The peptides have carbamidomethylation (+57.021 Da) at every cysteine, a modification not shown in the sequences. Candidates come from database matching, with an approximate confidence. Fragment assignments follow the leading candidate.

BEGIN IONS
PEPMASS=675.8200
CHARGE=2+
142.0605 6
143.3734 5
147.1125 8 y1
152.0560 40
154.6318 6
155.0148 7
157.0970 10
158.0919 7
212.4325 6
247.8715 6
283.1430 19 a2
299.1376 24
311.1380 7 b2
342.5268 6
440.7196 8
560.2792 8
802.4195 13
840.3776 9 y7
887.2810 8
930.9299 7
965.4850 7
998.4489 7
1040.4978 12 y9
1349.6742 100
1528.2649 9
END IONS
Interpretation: FYSLWDTGYAK
Assignment confidence: possible, 60%
Observed mass: 1349.625 Da

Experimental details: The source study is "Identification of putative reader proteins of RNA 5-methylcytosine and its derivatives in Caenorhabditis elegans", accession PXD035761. Sample source (organism): Caenorhabditis elegans. Conditions of this sample: material: whole worm lysate, RNA bait pulldown; time: gravid adult; medium: NGM plates with E. coli HB101. Proteolysis was carried out with trypsin. The measurements were made on Q Exactive. The software merged each recognised isotope cluster into one peak at charge 1.